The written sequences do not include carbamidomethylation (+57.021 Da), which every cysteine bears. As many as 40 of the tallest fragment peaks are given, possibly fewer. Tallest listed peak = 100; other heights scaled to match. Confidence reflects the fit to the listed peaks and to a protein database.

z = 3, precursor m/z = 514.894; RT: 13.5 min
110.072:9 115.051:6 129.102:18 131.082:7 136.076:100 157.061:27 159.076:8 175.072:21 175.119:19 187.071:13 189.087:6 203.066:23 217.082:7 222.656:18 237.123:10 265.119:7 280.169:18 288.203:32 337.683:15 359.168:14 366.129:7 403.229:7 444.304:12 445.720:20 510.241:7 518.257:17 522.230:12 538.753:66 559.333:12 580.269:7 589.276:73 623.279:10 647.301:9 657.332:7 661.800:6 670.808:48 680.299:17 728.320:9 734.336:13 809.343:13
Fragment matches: none
Possible sequences: no peptide assigned
Precursor neutral mass: 1541.660 Da

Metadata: Species: Photorhabdus laumondii. The digesting enzyme was trypsin. The mass spectrometer used for acquisition was Q Exactive.